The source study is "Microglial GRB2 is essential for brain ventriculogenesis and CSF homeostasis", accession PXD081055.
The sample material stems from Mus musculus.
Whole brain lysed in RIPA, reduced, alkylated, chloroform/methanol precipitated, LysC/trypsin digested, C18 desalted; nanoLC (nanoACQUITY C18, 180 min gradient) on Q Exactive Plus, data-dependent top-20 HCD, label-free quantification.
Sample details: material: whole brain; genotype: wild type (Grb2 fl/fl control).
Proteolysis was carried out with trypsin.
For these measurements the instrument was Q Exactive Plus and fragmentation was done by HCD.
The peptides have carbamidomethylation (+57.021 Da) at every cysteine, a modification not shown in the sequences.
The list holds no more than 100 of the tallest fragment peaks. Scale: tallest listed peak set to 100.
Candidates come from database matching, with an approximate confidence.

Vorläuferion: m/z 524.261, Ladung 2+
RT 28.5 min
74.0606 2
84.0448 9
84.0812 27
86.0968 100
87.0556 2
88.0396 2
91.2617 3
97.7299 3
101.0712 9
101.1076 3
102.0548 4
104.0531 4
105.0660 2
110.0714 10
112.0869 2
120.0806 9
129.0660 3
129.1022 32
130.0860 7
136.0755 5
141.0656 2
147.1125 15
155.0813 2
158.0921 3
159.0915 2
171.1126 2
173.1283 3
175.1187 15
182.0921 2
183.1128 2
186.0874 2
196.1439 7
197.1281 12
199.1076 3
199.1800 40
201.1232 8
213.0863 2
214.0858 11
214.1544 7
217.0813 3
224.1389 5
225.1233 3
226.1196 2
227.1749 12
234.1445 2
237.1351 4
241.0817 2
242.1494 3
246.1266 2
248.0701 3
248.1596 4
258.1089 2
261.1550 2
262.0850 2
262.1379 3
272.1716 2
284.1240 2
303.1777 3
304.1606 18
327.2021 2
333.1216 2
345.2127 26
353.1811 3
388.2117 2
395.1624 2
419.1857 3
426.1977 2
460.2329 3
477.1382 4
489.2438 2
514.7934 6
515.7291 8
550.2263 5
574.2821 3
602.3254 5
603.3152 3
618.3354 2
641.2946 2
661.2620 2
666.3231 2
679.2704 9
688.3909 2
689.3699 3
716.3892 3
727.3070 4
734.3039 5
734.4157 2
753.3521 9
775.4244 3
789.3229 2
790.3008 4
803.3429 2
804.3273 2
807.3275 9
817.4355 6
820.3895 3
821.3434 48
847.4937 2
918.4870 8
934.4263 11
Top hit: ILSCNDPTK, probability 0.99
Chemical formula: C43H74N12O16S | Monoisotopic mass: 1046.5066 Da | Share of listed intensity explained: 53% | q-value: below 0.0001 | Protein's organism: Mus musculus | Residues the ladder does not order: S3-C4, N5-D6
Assigned peaks:
74.06	imm(T)
84.08	imm(K-NH3)
86.10	imm(L/I)
87.06	imm(N)
88.04	imm(D)
101.11	imm(K)
129.10	y1-H2O+
130.09	y1-NH3+
147.11	y1+
171.11	int. PT-CO
173.13	int. LS-CO
183.11	int. LS-H2O
199.11	int. PT
199.18	a2+
201.12	int. LS
213.09	int. DP
227.17	b2+
248.07	int. SC
248.16	y2+
327.20	y3-H2O+
345.21	y3+
477.14	int. SCND
574.28	y5+
821.34	y7+
934.43	y8+